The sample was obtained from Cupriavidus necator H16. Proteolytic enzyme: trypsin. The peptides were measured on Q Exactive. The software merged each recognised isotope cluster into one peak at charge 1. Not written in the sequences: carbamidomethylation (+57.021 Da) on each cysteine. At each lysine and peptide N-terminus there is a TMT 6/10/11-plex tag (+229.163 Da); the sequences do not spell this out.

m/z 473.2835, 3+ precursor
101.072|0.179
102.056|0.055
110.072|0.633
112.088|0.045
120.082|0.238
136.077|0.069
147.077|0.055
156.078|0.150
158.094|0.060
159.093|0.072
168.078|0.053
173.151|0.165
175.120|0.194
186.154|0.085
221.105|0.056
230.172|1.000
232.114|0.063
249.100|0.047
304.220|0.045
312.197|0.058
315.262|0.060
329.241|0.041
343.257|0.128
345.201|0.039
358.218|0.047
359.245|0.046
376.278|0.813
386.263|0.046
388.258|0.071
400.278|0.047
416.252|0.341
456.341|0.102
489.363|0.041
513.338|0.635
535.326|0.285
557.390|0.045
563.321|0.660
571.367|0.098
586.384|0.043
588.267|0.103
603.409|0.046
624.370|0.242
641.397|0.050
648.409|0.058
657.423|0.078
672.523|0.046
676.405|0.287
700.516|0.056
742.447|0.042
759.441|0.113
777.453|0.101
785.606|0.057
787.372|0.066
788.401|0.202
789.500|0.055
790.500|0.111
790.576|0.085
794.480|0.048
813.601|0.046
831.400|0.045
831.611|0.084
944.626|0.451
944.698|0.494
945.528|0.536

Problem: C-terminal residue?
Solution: Lysine (K)

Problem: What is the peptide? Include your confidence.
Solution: WFLTQHK (0.99)

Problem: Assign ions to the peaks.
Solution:
m/z 101.072: immonium Q
m/z 110.072: immonium H
m/z 120.082: immonium F
m/z 159.093: immonium W
m/z 230.172: whole tag
m/z 376.278: y1
m/z 388.258: a1
m/z 416.252: b1
m/z 513.338: y2
m/z 535.326: a2
m/z 563.321: b2
m/z 624.370: y3-NH3
m/z 641.397: y3
m/z 648.409: a3
m/z 676.405: b3
m/z 742.447: y4
m/z 759.441: b4-H2O
m/z 777.453: b4